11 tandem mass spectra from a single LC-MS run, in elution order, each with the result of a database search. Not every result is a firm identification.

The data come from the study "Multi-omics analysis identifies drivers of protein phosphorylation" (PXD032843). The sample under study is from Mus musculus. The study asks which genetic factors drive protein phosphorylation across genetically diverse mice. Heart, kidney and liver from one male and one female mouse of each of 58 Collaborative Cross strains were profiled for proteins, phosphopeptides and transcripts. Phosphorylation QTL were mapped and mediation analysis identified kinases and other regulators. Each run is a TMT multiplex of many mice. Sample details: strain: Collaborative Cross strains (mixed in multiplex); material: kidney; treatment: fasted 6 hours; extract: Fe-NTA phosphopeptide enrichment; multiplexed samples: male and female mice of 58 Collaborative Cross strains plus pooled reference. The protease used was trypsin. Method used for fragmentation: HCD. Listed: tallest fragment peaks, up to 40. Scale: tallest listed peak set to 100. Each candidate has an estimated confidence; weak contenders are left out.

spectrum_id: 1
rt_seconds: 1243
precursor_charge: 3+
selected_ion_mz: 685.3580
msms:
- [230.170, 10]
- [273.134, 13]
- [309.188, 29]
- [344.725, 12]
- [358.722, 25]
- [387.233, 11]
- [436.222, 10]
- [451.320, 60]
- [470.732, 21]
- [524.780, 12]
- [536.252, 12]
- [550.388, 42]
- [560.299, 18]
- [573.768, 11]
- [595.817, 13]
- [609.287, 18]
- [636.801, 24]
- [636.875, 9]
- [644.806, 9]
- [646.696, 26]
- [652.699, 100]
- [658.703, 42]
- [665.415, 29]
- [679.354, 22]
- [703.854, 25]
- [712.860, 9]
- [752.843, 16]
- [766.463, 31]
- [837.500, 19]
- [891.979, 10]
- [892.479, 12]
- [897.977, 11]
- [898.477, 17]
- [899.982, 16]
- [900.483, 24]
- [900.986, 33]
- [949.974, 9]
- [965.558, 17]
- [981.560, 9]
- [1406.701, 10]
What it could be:
1. (+304.21)-RSS(+79.97)VGSMGAATDVK(+304.21) - 0.60
2. (+304.21)-RS(+79.97)SVGSMGAATDVK(+304.21) - 0.35
These differ only in where the modification sits.
Ions assigned under the best match:
ion	m/z
b3-H3PO4²⁺	309.188
b4-H3PO4²⁺	358.722
b5-H3PO4²⁺	387.233
b5²⁺	436.222
y1	451.320
b6-H2O²⁺	470.732
b8-H3PO4²⁺	524.780
b7-H2O²⁺	536.252
y2	550.388
b9-H3PO4²⁺	560.299
b8²⁺	573.768
b10-H3PO4²⁺	595.817
b9²⁺	609.287
b10²⁺	644.806
parent-H3PO4³⁺	652.699
y3	665.415
parent-H2O³⁺	679.354
b12-H3PO4²⁺	703.854
b12²⁺	752.843
y4	766.463
y5	837.500
y7	965.558
b12-H3PO4	1406.701

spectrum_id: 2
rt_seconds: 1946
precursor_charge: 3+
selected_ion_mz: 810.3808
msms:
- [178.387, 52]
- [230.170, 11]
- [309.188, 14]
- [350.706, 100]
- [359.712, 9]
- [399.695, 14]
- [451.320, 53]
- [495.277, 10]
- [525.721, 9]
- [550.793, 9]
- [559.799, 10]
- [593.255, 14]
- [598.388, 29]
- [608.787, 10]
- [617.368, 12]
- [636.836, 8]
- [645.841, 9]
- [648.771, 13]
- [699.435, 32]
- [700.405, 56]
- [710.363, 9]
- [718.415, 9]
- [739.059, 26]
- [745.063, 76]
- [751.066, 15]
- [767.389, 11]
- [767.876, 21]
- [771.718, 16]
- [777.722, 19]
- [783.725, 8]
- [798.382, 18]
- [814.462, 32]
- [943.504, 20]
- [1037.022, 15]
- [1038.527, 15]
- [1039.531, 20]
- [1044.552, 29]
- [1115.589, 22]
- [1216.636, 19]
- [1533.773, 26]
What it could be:
1. (+304.21)-RSS(+79.97)T(+79.97)PGYTATEDTFK(+304.21) - 0.60
2. (+304.21)-RS(+79.97)ST(+79.97)PGYTATEDTFK(+304.21) - 0.35
These differ only in where the modification sits.
Ions assigned under the best match:
ion	m/z
b3-H3PO4²⁺	309.188
b4-H3PO4²⁺	399.695
y1	451.320
b6²⁺	525.721
y2	598.388
b8-H3PO4²⁺	608.787
b3-H3PO4	617.368
b8-H2O²⁺	648.771
y3	699.435
y11²⁺	767.389
parent-H3PO4³⁺	777.722
b4-H3PO4	798.382
y4	814.462
y5	943.504
y6	1044.552
y7	1115.589
y8	1216.636
y11	1533.773

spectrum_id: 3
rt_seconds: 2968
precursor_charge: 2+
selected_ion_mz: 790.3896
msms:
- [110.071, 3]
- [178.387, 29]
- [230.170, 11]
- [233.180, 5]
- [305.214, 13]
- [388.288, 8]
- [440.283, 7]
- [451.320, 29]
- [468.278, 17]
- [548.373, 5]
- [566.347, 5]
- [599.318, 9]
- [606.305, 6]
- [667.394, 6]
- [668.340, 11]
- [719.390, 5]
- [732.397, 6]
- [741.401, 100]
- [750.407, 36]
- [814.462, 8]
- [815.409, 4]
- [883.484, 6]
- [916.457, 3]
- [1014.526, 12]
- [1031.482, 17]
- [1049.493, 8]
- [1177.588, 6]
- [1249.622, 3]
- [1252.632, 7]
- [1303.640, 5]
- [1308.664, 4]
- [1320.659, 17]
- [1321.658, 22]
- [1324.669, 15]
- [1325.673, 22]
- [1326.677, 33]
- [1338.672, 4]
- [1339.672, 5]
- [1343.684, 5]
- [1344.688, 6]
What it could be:
1. (+304.21)-YMS(+79.97)FTDK(+304.21) - 0.99
Ions assigned:
ion	m/z
tag ion	305.214
a1	440.283
y1	451.320
b1	468.278
y2	566.347
b2	599.318
y3	667.394
b3-H3PO4	668.340
parent-H3PO4²⁺	741.401
y4	814.462
b4-H3PO4	815.409
y5-H3PO4	883.484
b5-H3PO4	916.457
y6-H3PO4	1014.526
b6-H3PO4	1031.482

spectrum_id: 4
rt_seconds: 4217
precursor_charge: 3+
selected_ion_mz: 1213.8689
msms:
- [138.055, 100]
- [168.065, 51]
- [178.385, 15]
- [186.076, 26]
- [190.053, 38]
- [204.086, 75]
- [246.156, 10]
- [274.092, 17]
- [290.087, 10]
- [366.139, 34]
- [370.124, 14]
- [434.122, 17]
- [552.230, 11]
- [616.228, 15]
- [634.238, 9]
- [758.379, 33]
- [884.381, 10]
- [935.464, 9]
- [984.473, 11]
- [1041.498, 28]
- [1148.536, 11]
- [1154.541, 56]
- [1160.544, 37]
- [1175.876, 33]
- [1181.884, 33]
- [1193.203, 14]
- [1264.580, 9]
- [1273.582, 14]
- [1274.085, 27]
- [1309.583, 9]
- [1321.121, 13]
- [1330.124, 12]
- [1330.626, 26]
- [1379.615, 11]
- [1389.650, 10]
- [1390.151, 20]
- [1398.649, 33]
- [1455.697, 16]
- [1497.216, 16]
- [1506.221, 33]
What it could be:
1. (+42.01)-M(+15.99)EDVTLHIVERPYSGFPDASS(+79.97)EGPEPTQGEAR - 0.30
2. (+42.01)-M(+15.99)EDVTLHIVERPYSGFPDAS(+79.97)SEGPEPTQGEAR - 0.25
3. (+42.01)-M(+15.99)EDVTLHIVERPYS(+79.97)GFPDASSEGPEPTQGEAR - 0.25
4. (+42.01)-M(+15.99)EDVTLHIVERPY(+79.97)SGFPDASSEGPEPTQGEAR - 0.10
These differ only in where the modification sits.
Ions assigned under the best match:
ion	m/z
b1	190.053
y2	246.156
b3-CH4SO	370.124
b3	434.122
b5-H2O	616.228
b5	634.238
y7	758.379
b7	884.381
y9	984.473
y10	1041.498

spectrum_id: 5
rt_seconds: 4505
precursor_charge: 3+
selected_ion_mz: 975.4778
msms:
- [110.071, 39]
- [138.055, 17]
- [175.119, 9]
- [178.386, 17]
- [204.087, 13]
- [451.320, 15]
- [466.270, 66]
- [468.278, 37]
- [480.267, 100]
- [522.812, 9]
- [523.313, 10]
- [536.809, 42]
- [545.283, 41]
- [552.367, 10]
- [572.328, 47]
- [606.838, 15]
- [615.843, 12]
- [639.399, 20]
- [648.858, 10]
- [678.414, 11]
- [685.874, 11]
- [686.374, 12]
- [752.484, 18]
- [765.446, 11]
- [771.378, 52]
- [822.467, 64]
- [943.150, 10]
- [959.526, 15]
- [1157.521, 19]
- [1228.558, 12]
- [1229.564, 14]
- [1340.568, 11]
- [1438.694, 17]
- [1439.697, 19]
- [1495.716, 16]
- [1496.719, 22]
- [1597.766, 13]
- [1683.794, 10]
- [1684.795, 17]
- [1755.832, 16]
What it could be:
1. (+304.21)-YPLSGHLASTGPLASTES(+79.97)PEPSWR - 0.90
2. (+304.21)-YPLSGHLASTGPLAS(+79.97)TESPEPSWR - 0.05
These differ only in where the modification sits.
Ions assigned under the best match:
ion	m/z
Imm-H	110.071
y1	175.119
b1	468.278
b6²⁺	480.267
b7²⁺	536.809
y4	545.283
b8²⁺	572.328
b9-H2O²⁺	606.838
b9²⁺	615.843
b3	678.414
b11-H2O²⁺	685.874
b11-H2O²⁺ M+1	686.374
b4	765.446
y6	771.378
b5	822.467
b6	959.526
y10-H3PO4	1157.521
y11-H3PO4	1228.558
y11-H3PO4 M+1	1229.564
y13-H3PO4	1438.694
y13-H3PO4 M+1	1439.697
y14-H3PO4	1495.716
y14-H3PO4 M+1	1496.719
y16-H3PO4	1683.794
y16-H3PO4 M+1	1684.795

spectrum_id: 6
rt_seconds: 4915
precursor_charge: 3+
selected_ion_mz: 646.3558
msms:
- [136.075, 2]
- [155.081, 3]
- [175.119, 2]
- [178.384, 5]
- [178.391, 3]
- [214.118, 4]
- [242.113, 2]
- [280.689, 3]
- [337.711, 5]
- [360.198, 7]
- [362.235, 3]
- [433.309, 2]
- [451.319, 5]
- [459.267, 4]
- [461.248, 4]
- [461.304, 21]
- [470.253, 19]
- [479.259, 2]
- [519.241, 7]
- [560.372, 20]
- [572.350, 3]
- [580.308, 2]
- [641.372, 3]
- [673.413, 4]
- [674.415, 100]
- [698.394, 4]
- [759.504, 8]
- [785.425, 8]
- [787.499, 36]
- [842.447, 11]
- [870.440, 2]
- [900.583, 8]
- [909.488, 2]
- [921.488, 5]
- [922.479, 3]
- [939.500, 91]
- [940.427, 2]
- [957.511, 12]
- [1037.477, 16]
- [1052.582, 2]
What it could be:
1. (+304.21)-GVVNILPGSGS(+79.97)LVGQR - 0.95
2. (+304.21)-GVVNILPGS(+79.97)GSLVGQR - 0.05
These differ only in where the modification sits.
Ions assigned under the best match:
ion	m/z
int(PG)	155.081
y1	175.119
int(VN)	214.118
int(PGS)	242.113
y3	360.198
b1	362.235
a2	433.309
y4	459.267
b2	461.304
y10-H3PO4²⁺	470.253
y10²⁺	519.241
b3	560.372
y5	572.350
y6-H3PO4	641.372
b4	674.415
y7-H3PO4	698.394
a5	759.504
y8-H3PO4	785.425
b5	787.499
y9-H3PO4	842.447
b6	900.583
y10-H3PO4	939.500
y9	940.427
y10	1037.477
y11-H3PO4	1052.582

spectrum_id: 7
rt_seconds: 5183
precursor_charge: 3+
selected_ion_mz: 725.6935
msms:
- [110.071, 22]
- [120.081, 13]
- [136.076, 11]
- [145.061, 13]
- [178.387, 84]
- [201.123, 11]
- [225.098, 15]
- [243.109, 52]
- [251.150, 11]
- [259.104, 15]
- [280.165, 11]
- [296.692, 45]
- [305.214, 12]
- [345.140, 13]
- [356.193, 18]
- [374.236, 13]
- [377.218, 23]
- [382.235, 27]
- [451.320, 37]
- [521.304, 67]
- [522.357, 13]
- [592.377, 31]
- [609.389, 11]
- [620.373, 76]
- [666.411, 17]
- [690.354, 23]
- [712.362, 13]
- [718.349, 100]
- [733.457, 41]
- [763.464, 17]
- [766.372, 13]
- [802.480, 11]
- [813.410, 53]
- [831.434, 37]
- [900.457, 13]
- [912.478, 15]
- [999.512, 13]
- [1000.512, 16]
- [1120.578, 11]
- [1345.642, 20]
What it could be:
1. (+304.21)-S(+79.97)FVISGGGSSVTENILHS - 0.99
Ions assigned:
ion	m/z
Imm-H	110.071
Imm-F	120.081
int(SG)	145.061
int(IS)	201.123
y2-H2O	225.098
y2	243.109
int(LH)	251.150
int(SGGG)	259.104
tag ion	305.214
int(TEN)	345.140
y3	356.193
b2-H3PO4	521.304
b3-H3PO4	620.373
a3	690.354
y6	712.362
b3	718.349
b4-H3PO4	733.457
y7	813.410
b4	831.434
b5-H2O	900.457
y8	912.478
y9	999.512

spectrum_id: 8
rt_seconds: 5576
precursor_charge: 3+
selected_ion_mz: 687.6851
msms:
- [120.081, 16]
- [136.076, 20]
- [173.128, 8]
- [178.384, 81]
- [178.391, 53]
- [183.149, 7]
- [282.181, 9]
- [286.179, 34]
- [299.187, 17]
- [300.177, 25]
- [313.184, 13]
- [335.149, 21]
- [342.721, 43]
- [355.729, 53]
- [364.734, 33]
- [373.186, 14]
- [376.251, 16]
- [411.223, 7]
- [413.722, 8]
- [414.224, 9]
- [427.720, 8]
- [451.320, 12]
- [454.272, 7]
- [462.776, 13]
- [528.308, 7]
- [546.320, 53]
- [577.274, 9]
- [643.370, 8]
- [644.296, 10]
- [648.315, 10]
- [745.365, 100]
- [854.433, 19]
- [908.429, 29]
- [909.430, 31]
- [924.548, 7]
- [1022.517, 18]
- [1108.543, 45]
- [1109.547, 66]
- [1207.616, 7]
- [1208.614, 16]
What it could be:
1. (+304.21)-ATS(+79.97)PLVSLYPALEC(+57.02)R - 0.85
2. (+304.21)-AT(+79.97)SPLVSLYPALEC(+57.02)R - 0.15
These differ only in where the modification sits.
Ions assigned under the best match:
ion	m/z
Imm-Y	136.076
int(PAL)	282.181
y2	335.149
y6²⁺	373.186
b1	376.251
int(PALE)	411.223
b3-H3PO4	546.320
y4	577.274
b4-H3PO4	643.370
b3	644.296
y5	648.315
y6	745.365
b5	854.433
y7	908.429
y7 M+1	909.430
b7-H2O	1022.517
y9	1108.543
y10	1207.616

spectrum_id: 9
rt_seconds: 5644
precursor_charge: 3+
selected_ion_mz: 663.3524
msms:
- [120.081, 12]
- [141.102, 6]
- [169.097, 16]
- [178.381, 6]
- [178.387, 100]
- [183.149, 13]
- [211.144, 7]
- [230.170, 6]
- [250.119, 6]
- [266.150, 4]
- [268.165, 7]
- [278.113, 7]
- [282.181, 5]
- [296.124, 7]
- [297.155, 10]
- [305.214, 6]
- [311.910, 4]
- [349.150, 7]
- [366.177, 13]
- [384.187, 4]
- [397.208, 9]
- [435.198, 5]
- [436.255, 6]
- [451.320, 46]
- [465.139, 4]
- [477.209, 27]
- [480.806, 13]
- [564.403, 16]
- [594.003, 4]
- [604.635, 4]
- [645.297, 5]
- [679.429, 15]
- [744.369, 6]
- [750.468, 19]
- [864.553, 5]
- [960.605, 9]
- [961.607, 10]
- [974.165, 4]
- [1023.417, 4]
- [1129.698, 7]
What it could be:
1. (+42.01)-SS(+79.97)PAQPAVPAPLADLK(+304.21) - 0.80
2. (+42.01)-S(+79.97)SPAQPAVPAPLADLK(+304.21) - 0.10
These differ only in where the modification sits.
Ions assigned under the best match:
ion	m/z
int(PAP)	266.150
int(PAV)	268.165
int(APL)	282.181
b3-H3PO4	296.124
int(PAQ)	297.155
tag ion	305.214
int(PLAD)	397.208
int(PAVPA)	436.255
y1	451.320
b4	465.139
y6²⁺	480.806
y2	564.403
y3	679.429
y4	750.468
y6	960.605
y6 M+1	961.607

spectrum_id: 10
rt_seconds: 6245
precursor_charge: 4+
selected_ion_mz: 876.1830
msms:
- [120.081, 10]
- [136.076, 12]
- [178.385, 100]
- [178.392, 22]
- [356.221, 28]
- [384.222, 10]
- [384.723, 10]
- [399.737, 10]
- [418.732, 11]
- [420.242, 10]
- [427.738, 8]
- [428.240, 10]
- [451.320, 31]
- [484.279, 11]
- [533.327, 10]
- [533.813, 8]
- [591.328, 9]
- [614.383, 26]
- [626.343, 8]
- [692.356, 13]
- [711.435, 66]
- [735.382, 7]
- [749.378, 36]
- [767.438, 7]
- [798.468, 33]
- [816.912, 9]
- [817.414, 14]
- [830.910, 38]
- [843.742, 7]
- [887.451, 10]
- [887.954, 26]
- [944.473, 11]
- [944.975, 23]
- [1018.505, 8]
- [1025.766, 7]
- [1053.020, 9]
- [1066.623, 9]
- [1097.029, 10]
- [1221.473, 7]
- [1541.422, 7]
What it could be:
1. (+304.21)-DLPHSLVDSDNYLNFSSLSS(+79.97)GASPYK(+304.21) - 0.30
2. (+304.21)-DLPHSLVDSDNYLNFSSLS(+79.97)SGASPYK(+304.21) - 0.25
3. (+304.21)-DLPHSLVDSDNYLNFSS(+79.97)LSSGASPYK(+304.21) - 0.25
4. (+304.21)-DLPHSLVDSDNYLNFS(+79.97)SLSSGASPYK(+304.21) - 0.20
These differ only in where the modification sits.
Ions assigned under the best match:
ion	m/z
Imm-F	120.081
Imm-Y	136.076
y3²⁺	356.221
b4²⁺	384.222
b4²⁺ M+1	384.723
y4²⁺	399.737
b5-H2O²⁺	418.732
b1	420.242
b5²⁺	427.738
y1	451.320
b6²⁺	484.279
b2	533.327
b7²⁺	533.813
b8²⁺	591.328
y2	614.383
b10²⁺	692.356
y3	711.435
b11²⁺	749.378
b4	767.438
y4	798.468
b12²⁺	830.910
b13²⁺	887.451
b14²⁺	944.473
b14²⁺ M+1	944.975
b16-NH3²⁺	1053.020
b7	1066.623

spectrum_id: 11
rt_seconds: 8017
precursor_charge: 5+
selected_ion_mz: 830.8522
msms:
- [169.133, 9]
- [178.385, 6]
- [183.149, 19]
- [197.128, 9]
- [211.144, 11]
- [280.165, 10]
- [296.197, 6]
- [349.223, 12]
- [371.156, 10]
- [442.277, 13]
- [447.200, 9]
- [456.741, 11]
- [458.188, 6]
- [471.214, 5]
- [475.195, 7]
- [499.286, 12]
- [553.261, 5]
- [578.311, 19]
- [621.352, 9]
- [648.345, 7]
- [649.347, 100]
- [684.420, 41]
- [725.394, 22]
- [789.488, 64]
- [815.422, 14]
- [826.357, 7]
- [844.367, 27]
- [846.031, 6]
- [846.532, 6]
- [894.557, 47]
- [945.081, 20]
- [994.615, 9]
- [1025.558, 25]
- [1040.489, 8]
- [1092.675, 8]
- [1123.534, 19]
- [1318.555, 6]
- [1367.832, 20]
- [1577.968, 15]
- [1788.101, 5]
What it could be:
1. (+304.21)-DSAAPS(+79.97)PIPASDSLSADPVVTPLPLPLK(+304.21)PGEPGLR - 0.90
Ions assigned:
ion	m/z
int(PV-CO)	169.133
int(PI-CO)	183.149
int(PV)	197.128
int(PI)	211.144
int(PVV)	296.197
int(PASD)	371.156
y4	442.277
int(PASDS)	458.188
int(PS(+79.97)PI)	475.195
b3	578.311
a4	621.352
b4	649.347
y10²⁺	684.420
y7	725.394
y12²⁺	789.488
b6-H3PO4	815.422
y13²⁺	846.031
y13²⁺ M+1	846.532
y14²⁺	894.557
y15²⁺	945.081
y16²⁺	994.615
b8-H3PO4	1025.558
y18²⁺	1092.675
b8	1123.534
y10	1367.832
y12	1577.968
y14	1788.101